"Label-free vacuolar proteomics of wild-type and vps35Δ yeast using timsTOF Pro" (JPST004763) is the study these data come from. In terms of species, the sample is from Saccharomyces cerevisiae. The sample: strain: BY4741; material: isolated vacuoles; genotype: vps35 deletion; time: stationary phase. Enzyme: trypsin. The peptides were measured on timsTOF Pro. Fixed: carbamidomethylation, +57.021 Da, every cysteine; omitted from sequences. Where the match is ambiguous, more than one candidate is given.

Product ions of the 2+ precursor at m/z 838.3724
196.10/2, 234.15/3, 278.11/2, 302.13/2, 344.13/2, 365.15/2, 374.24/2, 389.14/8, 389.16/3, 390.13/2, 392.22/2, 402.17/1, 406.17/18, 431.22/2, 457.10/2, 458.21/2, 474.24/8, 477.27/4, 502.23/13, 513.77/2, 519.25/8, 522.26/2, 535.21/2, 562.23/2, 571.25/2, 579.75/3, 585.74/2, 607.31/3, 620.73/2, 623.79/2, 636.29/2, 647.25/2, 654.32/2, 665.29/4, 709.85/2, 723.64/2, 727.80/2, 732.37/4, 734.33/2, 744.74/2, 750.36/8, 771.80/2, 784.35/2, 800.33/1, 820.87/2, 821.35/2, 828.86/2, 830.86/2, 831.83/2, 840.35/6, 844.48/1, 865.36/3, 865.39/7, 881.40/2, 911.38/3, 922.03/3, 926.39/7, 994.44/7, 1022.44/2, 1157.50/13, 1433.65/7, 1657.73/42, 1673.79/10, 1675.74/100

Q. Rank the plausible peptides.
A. QNYIYEDGSEGSVSK
Confidence: 0.99

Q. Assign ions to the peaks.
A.
prec: 1675.74
b3: 406.17
b4-NH3: 502.23
y11: 1157.50
y8: 750.36
b3-NH3: 389.14
b4: 519.25
y13: 1433.65
y9: 865.39
b7: 926.39
y10: 994.44
b5-NH3: 665.29
y5: 477.27

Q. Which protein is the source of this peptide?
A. Calcium-channel protein CCH1 (CCH1, P50077), residues 618 to 632.

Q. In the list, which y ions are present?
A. y5, y8, y9, y10, y11 and y13.

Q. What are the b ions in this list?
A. b3, b4 and b7.